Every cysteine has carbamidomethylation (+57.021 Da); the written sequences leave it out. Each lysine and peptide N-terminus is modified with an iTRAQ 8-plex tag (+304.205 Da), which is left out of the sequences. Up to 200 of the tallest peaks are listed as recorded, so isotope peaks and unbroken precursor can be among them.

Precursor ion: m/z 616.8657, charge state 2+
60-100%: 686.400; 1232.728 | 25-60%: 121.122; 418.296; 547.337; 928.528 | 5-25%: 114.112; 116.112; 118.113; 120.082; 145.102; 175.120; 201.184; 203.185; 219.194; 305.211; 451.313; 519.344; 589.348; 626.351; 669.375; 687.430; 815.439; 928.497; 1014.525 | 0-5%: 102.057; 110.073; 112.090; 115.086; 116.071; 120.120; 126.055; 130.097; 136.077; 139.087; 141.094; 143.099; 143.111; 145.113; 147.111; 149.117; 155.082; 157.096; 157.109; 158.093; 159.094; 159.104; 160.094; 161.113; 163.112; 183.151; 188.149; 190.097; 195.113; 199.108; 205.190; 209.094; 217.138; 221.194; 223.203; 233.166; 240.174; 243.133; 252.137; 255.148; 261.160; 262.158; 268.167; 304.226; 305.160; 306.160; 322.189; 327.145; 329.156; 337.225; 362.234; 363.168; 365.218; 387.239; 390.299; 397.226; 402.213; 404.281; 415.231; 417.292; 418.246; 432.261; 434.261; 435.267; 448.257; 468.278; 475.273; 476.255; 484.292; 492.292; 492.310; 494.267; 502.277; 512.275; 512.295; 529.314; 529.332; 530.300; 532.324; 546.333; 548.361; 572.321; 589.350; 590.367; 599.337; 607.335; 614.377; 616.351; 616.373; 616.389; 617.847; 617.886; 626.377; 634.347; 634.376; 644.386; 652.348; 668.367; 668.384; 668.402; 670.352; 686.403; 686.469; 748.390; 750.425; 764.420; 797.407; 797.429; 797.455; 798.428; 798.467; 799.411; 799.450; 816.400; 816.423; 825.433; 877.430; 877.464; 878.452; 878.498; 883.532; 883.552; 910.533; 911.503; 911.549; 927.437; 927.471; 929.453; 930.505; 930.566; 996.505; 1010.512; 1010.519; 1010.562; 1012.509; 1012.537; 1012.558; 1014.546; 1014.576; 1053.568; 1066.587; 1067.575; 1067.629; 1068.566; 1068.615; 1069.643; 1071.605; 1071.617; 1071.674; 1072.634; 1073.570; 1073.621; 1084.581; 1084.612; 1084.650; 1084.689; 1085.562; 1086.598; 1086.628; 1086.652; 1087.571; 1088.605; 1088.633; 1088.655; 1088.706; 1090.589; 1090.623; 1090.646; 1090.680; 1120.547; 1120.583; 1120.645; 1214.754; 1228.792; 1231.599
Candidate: IEPPGLFR [firm]
Formula: C51[13C]7H93N14[15N]O14; Calculated mass: 1231.7232 Da; Mass error: -5.1 ppm; Bonds covered: 7 of 7
Fragment assignments: 114.112 is reporter; 116.112 is reporter; 118.113 is reporter; 120.120 is reporter; 121.122 is reporter; 155.082 is internal-PG; 157.109 is y1-H2O; 158.093 is y1-NH3; 175.120 is y1; 195.113 is internal-PP; 233.166 is internal-LF-CO; 261.160 is internal-LF; 268.167 is internal-PGL; 305.160 is y2-NH3; 305.211 is tag ion; 306.160 is y2-NH3 iso1; 322.189 is y2; 365.218 is internal-PPGL; 390.299 is a1; 415.231 is internal-PGLF; 418.246 is y3-NH3; 418.296 is b1; 435.267 is y3; 475.273 is y4-NH3; 492.292 is y4; 519.344 is a2; 529.332 is b2-H2O; 547.337 is b2; 572.321 is y5-NH3; 589.348 is y5; 626.377 is b3-H2O; 644.386 is b3; 669.375 is y6-NH3; 686.400 is y6; 797.429 is y7-H2O; 798.428 is y7-NH3; 798.467 is b5; 815.439 is y7; 883.552 is a6; 911.549 is b6; 1232.728 is precursor

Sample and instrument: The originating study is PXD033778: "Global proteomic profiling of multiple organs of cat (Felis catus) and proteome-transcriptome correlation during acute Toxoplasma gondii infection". Biological source: Felis catus. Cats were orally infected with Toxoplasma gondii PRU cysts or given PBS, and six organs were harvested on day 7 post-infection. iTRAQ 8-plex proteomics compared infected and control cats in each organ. The sample: time: 7 days post-infection. Digestion was done with trypsin. Mass spectrometer used: TripleTOF 5600.